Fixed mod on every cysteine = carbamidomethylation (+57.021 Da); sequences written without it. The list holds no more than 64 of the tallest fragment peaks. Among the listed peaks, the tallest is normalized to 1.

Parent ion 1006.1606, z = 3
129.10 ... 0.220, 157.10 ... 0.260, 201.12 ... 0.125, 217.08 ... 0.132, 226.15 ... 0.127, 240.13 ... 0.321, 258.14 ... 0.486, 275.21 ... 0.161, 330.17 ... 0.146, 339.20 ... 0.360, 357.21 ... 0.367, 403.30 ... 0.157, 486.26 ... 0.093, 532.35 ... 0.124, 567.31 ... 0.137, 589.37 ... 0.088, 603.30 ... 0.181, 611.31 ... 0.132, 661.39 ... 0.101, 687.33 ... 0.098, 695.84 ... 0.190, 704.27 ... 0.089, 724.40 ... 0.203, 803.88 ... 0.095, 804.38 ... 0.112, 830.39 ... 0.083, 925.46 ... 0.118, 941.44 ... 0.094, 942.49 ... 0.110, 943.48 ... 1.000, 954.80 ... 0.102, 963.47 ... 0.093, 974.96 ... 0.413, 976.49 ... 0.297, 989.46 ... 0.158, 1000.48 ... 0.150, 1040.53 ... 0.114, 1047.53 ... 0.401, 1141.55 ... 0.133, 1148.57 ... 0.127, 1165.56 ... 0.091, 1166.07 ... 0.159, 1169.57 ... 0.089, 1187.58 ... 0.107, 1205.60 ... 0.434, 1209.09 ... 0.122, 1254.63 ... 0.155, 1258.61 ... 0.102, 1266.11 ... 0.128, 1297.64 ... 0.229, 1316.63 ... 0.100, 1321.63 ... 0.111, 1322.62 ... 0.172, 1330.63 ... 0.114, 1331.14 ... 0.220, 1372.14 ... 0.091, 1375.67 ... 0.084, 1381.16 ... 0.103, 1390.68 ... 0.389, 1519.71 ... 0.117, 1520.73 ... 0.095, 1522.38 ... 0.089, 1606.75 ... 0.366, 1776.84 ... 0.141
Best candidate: (carb)-LTVENSPKQEAGISEGQGTAGEEEEKKK
ID confidence: 99%
Competing matches: none
PTMs: carbamylation on the N-terminus | Elemental formula: C124H206N36O51 | Calculated mass: 3015.4633 Da | Mass error: -1.1 ppm | Bond coverage: 21 of 27 | Source protein: Density-regulated protein (DENR, O43583) | Precursor neutral mass: 3015.460 Da | Order not fixed by the main ion series: P7-Q9, G16-Q17, G21-E23
Fragment annotation: y2 +KK at 275.21, y3 +K at 403.30, y4 +E at 532.35, y5 +E at 661.39, y8 +GEE at 976.49, y9 +A at 1047.53, y10 +T at 1148.57, y11 +G at 1205.60, y11++ at 603.30, y13 +GQ at 1390.68, y13++ at 695.84, y14 +E at 1519.71, y15 +S at 1606.75, y15++ at 803.88, y17 +GI at 1776.84, y23++ at 1209.09, y24++ +N at 1266.11, y25++ +E at 1330.63, b1 +(carb)-L at 157.10, b2 +T at 258.14, b3 +V at 357.21, b4 +E at 486.26, b6 +NS at 687.33, b9 +PKQ at 1040.53, b10 +E at 1169.57, b12 +AG at 1297.64, y11-H2O at 1187.58, y12-NH3 at 1316.63, y25-H2O++ at 1321.63, b2-H2O at 240.13, b3-H2O at 339.20, a1 at 129.10, precursor-NH3+++ at 1000.48, internal-TV at 201.12, internal-SE at 217.08, internal-PK at 226.15, internal-TVE at 330.17, internal-PKQEAG at 611.31, y15++ isotope at 804.38

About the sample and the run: The sample was sourced from Homo sapiens. Recorded for this sample: clinical group: histologically normal; time: fetal; material: testis; extract: basic reversed-phase peptide fractionation; method: basic reversed-phase fractionation, LTQ Orbitrap Elite; fraction: 07. Protein cleavage by trypsin. The fragments were produced by HCD.